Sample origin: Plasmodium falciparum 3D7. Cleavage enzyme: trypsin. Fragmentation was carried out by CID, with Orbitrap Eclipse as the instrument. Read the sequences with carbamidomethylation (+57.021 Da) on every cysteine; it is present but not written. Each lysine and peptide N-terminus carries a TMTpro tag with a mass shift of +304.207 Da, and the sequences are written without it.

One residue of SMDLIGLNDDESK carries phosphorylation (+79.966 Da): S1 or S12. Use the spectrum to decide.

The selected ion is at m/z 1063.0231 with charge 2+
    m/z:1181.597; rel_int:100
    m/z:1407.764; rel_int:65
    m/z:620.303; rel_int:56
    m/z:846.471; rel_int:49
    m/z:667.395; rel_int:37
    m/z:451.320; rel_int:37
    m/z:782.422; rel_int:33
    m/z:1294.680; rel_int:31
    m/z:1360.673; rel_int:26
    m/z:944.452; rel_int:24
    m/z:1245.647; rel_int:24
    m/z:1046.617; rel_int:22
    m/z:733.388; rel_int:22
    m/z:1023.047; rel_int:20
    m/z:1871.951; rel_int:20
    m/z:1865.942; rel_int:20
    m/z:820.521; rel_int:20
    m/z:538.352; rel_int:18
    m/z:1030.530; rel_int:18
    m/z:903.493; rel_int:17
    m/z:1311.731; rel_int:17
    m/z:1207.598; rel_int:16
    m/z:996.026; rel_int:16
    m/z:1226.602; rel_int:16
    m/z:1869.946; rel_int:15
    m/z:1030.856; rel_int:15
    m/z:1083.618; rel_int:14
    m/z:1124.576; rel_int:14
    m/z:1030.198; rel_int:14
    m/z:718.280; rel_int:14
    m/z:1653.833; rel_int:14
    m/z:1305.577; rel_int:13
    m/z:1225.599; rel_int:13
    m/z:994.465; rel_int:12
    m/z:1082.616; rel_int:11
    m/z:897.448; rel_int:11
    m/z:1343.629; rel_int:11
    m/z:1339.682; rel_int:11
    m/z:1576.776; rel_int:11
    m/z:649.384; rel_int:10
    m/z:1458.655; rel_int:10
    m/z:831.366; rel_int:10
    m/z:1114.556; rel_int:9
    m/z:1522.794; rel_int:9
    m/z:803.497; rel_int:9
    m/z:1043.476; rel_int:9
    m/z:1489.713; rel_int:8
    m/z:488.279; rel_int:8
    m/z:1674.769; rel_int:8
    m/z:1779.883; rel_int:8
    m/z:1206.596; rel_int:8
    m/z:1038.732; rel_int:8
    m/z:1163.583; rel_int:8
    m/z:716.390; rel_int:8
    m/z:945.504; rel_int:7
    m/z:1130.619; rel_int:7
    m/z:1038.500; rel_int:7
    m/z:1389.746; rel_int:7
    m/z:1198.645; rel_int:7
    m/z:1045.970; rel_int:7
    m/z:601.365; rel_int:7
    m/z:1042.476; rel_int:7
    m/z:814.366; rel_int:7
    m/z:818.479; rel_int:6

The site turns out to be S1: S[Phospho]MDLIGLNDDESK. y(3) at 667.395, y(8) at 1181.597 and y(10) at 1407.764 can be explained by S1 but not by S12.

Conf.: 0.99
Peak labels: 1181.597 is y(8); 1407.764 is y(10); 620.303 is b(3)-H3PO4; 846.471 is b(5)-H3PO4; 667.395 is y(3); 451.320 is y(1); 782.422 is y(4); 1294.680 is y(9); 1360.673 is b(10)-H3PO4; 944.452 is b(5); 1245.647 is b(9)-H3PO4; 733.388 is b(4)-H3PO4; 538.352 is y(2); 903.493 is b(6)-H3PO4; 1124.576 is y(7); 718.280 is b(3); 1653.833 is y(12); 994.465 is y(6)-NH3; 897.448 is y(5); 1343.629 is b(9); 649.384 is y(3)-H2O; 1458.655 is b(10); 831.366 is b(4); 1114.556 is b(7); 1522.794 is y(11); 1489.713 is b(11)-H3PO4; 1163.583 is y(8)-H2O; 1130.619 is b(8)-H3PO4; 1389.746 is y(10)-H2O